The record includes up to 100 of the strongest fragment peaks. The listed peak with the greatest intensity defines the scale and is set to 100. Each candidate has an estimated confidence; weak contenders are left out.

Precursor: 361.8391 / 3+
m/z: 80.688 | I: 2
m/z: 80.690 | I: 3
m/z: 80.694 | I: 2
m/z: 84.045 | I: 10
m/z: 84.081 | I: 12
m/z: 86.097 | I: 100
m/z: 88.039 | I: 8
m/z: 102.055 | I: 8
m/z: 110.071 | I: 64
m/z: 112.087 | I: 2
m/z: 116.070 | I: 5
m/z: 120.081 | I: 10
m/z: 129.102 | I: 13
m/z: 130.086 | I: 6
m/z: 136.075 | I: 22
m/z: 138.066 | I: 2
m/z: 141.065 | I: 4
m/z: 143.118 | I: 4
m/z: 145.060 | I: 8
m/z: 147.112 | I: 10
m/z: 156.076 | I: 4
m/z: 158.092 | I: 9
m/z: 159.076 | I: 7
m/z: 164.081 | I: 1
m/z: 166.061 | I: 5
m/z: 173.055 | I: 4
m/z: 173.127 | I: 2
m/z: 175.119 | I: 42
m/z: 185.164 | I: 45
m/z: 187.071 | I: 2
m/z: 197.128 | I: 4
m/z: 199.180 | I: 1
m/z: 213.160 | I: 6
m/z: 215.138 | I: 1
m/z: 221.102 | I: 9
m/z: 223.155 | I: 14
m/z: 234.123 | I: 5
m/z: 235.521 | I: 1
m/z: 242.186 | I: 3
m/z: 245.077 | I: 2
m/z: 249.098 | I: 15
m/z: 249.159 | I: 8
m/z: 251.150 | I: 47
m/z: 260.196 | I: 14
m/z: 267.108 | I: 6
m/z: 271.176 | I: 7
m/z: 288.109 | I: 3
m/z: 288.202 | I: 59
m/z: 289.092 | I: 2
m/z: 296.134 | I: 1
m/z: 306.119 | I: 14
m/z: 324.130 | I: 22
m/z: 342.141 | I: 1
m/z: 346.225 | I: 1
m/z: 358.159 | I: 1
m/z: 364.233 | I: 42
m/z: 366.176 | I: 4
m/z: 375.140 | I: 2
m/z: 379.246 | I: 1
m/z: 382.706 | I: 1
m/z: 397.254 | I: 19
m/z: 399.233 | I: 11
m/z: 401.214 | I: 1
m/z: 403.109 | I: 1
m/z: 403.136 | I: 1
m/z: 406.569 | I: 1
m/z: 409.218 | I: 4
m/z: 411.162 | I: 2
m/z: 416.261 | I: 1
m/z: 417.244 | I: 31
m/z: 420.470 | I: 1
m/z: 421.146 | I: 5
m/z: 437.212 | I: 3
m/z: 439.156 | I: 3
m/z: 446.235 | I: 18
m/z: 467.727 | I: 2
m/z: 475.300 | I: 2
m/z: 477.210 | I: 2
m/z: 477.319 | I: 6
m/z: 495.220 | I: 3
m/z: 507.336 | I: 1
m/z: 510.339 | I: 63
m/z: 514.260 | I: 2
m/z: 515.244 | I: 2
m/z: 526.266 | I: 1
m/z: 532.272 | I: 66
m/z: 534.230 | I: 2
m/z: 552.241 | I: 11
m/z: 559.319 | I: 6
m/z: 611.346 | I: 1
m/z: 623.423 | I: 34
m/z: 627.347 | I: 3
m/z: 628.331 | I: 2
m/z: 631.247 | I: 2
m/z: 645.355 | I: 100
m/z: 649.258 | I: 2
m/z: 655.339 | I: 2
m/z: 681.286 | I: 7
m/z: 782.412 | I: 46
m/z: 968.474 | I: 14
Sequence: N(deam)GEHLDEIR
ID confidence: 95%
Elemental formula: C44H70N14O18
Calculated monoisotopic mass: 1082.4993 Da
Precursor error: -3.5 ppm
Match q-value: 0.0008
Stretches of unproven order: none
Annotated peaks:
immonium E-H2O 84.05
immonium L/I 86.10
a1 88.04
immonium E 102.06
immonium H 110.07
immonium R-NH3 112.09
a2 145.06
y1-NH3 158.09
int. GE-CO 159.08
b2 173.06
y1 175.12
int. GE 187.07
int. HL-CO 223.16
int. DE 245.08
int. EH-H2O 249.10
int. HL 251.15
int. EH 267.11
y2-NH3 271.18
y2 288.20
int. GEH-H2O 306.12
int. GEH 324.13
int. LDE 358.16
int. HLD 366.18
y6-H2O++ 382.71
y3-H2O 399.23
a4 411.16
y3 417.24
b4-H2O 421.15
int. GEHL 437.21
b4 439.16
int. EHLD 495.22
y4-H2O 514.26
y4-NH3 515.24
y4 532.27
b5-H2O 534.23
b5 552.24
y5-H2O 627.35
y5-NH3 628.33
y5 645.36
b6-H2O 649.26
y6 782.41
y8 968.47

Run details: The analysed material came from Schistosoma mansoni. Experimental condition: material: esophageal fragment of adult worm; time: adult, 45 days after mouse infection. Proteins were subjected to digestion with trypsin. Spectrometer: Q Exactive HF.